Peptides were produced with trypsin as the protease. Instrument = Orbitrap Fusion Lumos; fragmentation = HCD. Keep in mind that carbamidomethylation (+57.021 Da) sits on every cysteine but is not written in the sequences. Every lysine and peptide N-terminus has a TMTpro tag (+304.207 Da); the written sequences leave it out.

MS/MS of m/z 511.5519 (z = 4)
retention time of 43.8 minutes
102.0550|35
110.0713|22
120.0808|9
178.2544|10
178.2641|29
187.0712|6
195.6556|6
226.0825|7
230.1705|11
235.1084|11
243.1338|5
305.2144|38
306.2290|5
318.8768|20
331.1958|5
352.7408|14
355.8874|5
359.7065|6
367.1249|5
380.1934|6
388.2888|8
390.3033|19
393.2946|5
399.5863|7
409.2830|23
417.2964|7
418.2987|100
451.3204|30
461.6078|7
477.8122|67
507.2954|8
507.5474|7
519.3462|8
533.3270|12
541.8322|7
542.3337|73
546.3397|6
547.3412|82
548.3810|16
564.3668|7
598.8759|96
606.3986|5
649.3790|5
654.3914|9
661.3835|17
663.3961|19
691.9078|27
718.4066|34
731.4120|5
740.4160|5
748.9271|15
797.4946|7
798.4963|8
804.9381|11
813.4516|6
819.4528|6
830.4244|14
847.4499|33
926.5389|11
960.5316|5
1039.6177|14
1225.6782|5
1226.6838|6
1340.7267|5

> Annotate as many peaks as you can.
- 451.3204: y1 +K
- 352.7408: y3^2 +RP
- 409.2830: y4^2 +I
- 477.8122: y5^2 +H
- 318.8768: y5^3
- 542.3337: y6^2 +E
- 598.8759: y7^2 +L
- 399.5863: y7^3
- 663.3961: y8^2 +E
- 691.9078: y9^2 +G
- 461.6078: y9^3
- 748.9271: y10^2 +N
- 813.4516: y11^2 +E
- 418.2987: b1 +L
- 547.3412: b2 +E
- 661.3835: b3 +N
- 718.4066: b4 +G
- 847.4499: b5 +E
- 960.5316: b6 +L
- 533.3270: y6-H2O^2
- 654.3914: y8-H2O^2
- 740.4160: y10-NH3^2
- 804.9381: y11-NH3^2
- 830.4244: b5-NH3
- 390.3033: a1
- 519.3462: a2
- 819.4528: a5
- 507.2954: prec-NH3^4
- 187.0712: int GE
- 243.1338: int EL
- 380.1934: int LEH
- 102.0550: imm(E)
- 110.0713: imm(H)
- 305.2144: whole tag
- 507.5474: prec-NH3^4 iso1

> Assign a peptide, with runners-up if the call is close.
LENGELEHIRPK (confidence 99%)

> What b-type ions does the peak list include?
b1, b2, b3, b4, b5 and b6.

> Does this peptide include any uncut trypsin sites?
Zero.

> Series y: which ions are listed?
y1, y3, y4, y5, y6, y7, y8, y9, y10 and y11.

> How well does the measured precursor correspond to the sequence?
m/z (calc) = 511.5515; error = +0.7 ppm.